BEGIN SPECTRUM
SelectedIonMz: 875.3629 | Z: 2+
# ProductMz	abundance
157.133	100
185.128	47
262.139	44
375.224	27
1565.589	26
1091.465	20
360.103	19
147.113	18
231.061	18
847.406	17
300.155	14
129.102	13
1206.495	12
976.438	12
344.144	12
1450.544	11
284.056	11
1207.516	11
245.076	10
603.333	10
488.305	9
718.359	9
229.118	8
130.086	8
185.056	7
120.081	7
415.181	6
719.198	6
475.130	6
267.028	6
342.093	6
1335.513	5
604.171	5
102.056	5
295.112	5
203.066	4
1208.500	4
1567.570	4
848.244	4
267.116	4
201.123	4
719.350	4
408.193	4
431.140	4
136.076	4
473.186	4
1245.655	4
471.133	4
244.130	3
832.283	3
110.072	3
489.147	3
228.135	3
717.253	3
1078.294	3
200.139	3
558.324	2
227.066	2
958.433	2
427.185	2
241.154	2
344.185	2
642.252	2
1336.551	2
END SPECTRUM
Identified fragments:
ion	m/z
y1	147.113
y2	262.139
y3	375.224
y4	488.305
y5	603.333
y6	718.359
y7	847.406
y8	976.438
y9	1091.465
y10	1206.495
y12	1450.544
y13	1565.589
b2	185.128
b3	300.155
b4	415.181
y1-H2O	129.102
y1-NH3	130.086
y2-H2O	244.130
y8-H2O	958.433
a2	157.133
LD-CO internal	201.123
DD-CO internal	203.066
DE-H2O internal	227.066
LD internal	229.118
DD internal	231.061
DE internal	245.076
DDE-H2O internal	342.093
LDD internal	344.144
DDE internal	360.103
LDDE internal	473.186
DDED internal	475.130
EDDE internal	489.147
E immonium	102.056
Ranked matches:
* ALDDEDDEEDDIIDK: 0.99
Modified residues: none
Molecular formula: C70H108N16O36
Theoretical neutral mass: 1748.7112 Da
Explained intensity: 79%
Bond coverage: 13 of 14
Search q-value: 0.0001
Precursor neutral mass: 1748.711 Da
Order taken from the database: A1-L2

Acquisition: Taxon: Danio rerio. Sample conditions: material: larval heads. The peptides come from proteins digested with trypsin. Which instrument? Q Exactive. Fragments with a clear isotope pattern were recalculated as singly charged ions.